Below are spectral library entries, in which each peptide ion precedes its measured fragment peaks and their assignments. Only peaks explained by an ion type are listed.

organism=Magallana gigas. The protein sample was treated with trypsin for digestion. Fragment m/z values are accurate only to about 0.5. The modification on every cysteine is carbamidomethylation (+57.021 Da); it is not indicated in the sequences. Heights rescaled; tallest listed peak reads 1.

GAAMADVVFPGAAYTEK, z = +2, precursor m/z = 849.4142
(402.24 0.04) b5+
(499.21 0.06) b6-H2O+
(517.25 0.06) b6+
(540.27 0.07) y4+
(598.29 0.15) b7-H2O+
(599.39 0.03) b7-H2O+ M+1
(611.29 0.07) y5+
(616.33 0.29) b7+
(617.35 0.09) b7+ M+1
(697.42 0.08) b8-H2O+
(698.48 0.04) b8-H2O+ M+1
(715.36 0.44) b8+
(716.39 0.14) b8+ M+1
(739.46 0.05) y7+
(836.46 0.79) y8+
(837.46 0.39) y8+ M+1
(840.68 0.10) precursor-H2O++
(862.41 0.16) b9+
(863.41 0.08) b9+ M+1
(983.49 1.00) y9+
(984.47 0.51) y9+ M+1
(1082.53 0.62) y10+
(1083.54 0.40) y10+ M+1
(1087.38 0.05) b12+
(1158.60 0.05) b13+
(1159.61 0.04) b13+ M+1
(1181.70 0.07) y11+
(1182.66 0.05) y11+ M+1
(1296.62 0.11) y12+
(1297.60 0.06) y12+ M+1
(1367.66 0.04) y13+
(1368.63 0.03) y13+ M+1
Match probability: 99%

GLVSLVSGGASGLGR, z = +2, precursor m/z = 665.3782
(402.33 0.24) y4+
(452.32 0.20) b5-H2O+
(470.36 0.13) b5+
(489.26 0.33) y5+
(551.31 0.24) b6-H2O+
(560.35 0.17) y6+
(569.41 0.31) b6+
(617.42 0.34) y7+
(638.46 0.39) b7-H2O+
(656.53 1.00) precursor-H2O++
(674.35 0.63) y8+
(695.40 0.13) b8-H2O+
(713.54 0.28) b8+
(761.37 0.81) y9+
(762.36 0.11) y9+ M+1
(841.36 0.30) b10+
(860.45 0.60) y10+
(928.45 0.26) b11+
(1060.47 0.11) y12+
(1098.47 0.28) b13+
Match probability: 99%

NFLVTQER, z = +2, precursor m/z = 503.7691
(175.14 0.04) y1+
(234.13 0.36) a2+
(245.09 0.02) b2-NH3+
(262.14 0.36) b2+
(304.21 0.09) y2+
(347.26 0.04) a3+
(358.21 0.03) b3-NH3+
(373.37 0.02) y6++
(375.21 0.63) b3+
(376.19 0.14) b3+ M+1
(432.24 0.08) y3+
(446.91 0.09) y7++
(474.24 0.47) b4+
(475.24 0.11) b4+ M+1
(494.93 0.47) precursor-H2O++
(533.17 0.81) y4+
(534.17 0.17) y4+ M+1
(557.21 0.02) b5-H2O+
(575.26 0.06) b5+
(576.28 0.02) b5+ M+1
(632.29 0.94) y5+
(633.28 0.22) y5+ M+1
(703.33 0.06) b6+
(704.34 0.02) b6+ M+1
(745.40 1.00) y6+
(746.36 0.33) y6+ M+1
(832.43 0.02) b7+
Match probability: 99%

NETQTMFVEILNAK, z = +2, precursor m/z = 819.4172
(445.39 0.21) y4+
(558.54 0.21) y5+
(687.51 0.60) y6+
(688.70 0.31) y6+ M+1
(698.16 0.17) y12++
(705.47 0.20) b6+
(786.53 0.42) y7+
(787.55 0.18) y7+ M+1
(810.58 0.59) precursor-H2O++
(933.65 1.00) y8+
(934.60 0.29) y8+ M+1
(1064.63 0.35) y9+
(1165.69 0.42) y10+
(1293.73 0.24) y11+
(1306.65 0.23) b11+
(1394.81 0.23) y12+
Match probability: 99%

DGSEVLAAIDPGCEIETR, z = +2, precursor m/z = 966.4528
(405.37 0.04) y3+
(488.32 0.04) b5+
(518.32 0.06) y4+
(583.32 0.05) b6-H2O+
(601.32 0.08) b6+
(654.31 0.09) b7-H2O+
(672.45 0.15) b7+
(725.40 0.16) b8-H2O+
(726.47 0.06) b8-H2O+ M+1
(743.34 0.47) b8+
(744.35 0.16) b8+ M+1
(807.52 0.05) y6+
(838.56 0.19) b9-H2O+
(839.58 0.04) b9-H2O+ M+1
(856.49 0.52) b9+
(857.52 0.20) b9+ M+1
(864.43 0.05) y7+
(943.36 0.09) y8-H2O+
(961.45 0.14) y8+
(1076.49 1.00) y9+
(1077.50 0.59) y9+ M+1
(1189.58 0.34) y10+
(1190.56 0.22) y10+ M+1
(1260.62 0.33) y11+
(1261.61 0.20) y11+ M+1
(1331.68 0.15) y12+
(1332.65 0.10) y12+ M+1
(1444.72 0.10) y13+
(1445.80 0.07) y13+ M+1
(1527.69 0.04) b15+
Match probability: 99%